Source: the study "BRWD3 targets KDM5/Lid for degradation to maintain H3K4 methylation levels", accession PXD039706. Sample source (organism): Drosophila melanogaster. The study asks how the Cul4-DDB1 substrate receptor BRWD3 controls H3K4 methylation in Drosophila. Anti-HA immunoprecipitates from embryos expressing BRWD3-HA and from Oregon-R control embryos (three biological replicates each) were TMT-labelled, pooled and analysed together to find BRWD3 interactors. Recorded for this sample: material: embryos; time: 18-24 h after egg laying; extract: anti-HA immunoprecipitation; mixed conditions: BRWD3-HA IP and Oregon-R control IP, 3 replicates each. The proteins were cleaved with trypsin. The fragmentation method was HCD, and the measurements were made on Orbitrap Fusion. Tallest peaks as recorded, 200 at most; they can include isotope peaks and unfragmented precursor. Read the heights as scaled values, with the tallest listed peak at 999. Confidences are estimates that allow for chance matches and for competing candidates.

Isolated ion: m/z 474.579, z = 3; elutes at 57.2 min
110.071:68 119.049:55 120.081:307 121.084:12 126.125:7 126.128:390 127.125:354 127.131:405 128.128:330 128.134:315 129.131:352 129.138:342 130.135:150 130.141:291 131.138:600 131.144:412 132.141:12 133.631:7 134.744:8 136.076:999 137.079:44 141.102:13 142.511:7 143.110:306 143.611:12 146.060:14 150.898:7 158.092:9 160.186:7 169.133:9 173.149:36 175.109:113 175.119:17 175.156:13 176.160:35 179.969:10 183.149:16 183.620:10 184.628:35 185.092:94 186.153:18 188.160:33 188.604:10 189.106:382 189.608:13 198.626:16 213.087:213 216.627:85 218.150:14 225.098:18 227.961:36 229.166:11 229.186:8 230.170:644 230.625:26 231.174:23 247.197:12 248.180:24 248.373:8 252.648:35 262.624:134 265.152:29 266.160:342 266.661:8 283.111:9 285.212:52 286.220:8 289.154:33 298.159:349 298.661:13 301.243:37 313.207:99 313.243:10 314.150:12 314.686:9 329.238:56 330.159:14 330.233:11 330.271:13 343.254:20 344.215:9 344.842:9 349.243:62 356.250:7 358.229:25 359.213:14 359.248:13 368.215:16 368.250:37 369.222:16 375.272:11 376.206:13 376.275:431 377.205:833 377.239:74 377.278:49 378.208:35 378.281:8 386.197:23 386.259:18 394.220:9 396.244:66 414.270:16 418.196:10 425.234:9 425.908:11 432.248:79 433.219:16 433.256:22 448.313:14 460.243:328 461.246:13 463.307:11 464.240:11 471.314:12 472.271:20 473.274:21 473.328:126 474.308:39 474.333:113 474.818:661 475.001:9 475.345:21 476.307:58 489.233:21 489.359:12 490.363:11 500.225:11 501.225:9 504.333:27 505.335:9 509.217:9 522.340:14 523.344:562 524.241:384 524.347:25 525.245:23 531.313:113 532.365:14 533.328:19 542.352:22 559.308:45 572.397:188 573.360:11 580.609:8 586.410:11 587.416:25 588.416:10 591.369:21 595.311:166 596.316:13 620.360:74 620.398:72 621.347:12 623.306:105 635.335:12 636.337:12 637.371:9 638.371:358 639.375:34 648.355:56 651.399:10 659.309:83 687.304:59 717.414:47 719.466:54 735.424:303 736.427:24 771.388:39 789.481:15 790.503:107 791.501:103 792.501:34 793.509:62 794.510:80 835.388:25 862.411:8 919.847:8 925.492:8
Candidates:
- [+229.1629]-M[+15.9949]M[+15.9949]YPDFK[+229.1629] (99%)
PTMs: a TMT 6/10/11-plex tag on the N-terminus, oxidation on M1, oxidation on M2 and a TMT 6/10/11-plex tag on K7; Elemental formula: C59[13C]8H102N10[15N]2O17S2; Calculated mass: 1420.7136 Da; Share of listed intensity explained: 63%; Bonds covered: 6 of 6; Measured neutral mass: 1420.715 Da; Residues whose order the peaks leave open: none
Ion assignments: 376.28 y1 +K[+229.1629], 523.34 y2 +F, 638.37 y3 +D, 735.42 y4 +P, 368.22 y4²⁺, 377.21 b1 +[+229.1629]-M[+15.9949], 524.24 b2 +M[+15.9949], 687.30 b3 +Y, 359.25 y1-NH3, 505.34 y2-H2O, 620.36 y3-H2O, 621.35 y3-NH3, 717.41 y4-H2O, 359.21 y4-H2O²⁺, 460.24 b2-CH4SO, 623.31 b3-CH4SO, 835.39 b5-CH4SO, 659.31 a3, 185.09 internal-PD-CO, 213.09 internal-PD, 120.08 immonium F, 136.08 immonium Y, 230.17 whole tag, 126.13 tag reporter, 126.13 tag reporter, 127.13 tag reporter, 127.13 tag reporter, 128.13 tag reporter, 128.13 tag reporter, 129.13 tag reporter, 129.14 tag reporter, 130.14 tag reporter, 130.14 tag reporter, 131.14 tag reporter, 131.14 tag reporter, 121.08 immonium F 13C, 132.14 tag reporter 13C, 137.08 immonium Y 13C, 231.17 whole tag 13C, 377.28 y1 13C, 378.21 b1 13C, 378.28 y1 13C2, 461.25 b2-CH4SO 13C, 524.35 y2 13C, 525.25 b2 13C, 639.38 y3 13C, 736.43 y4 13C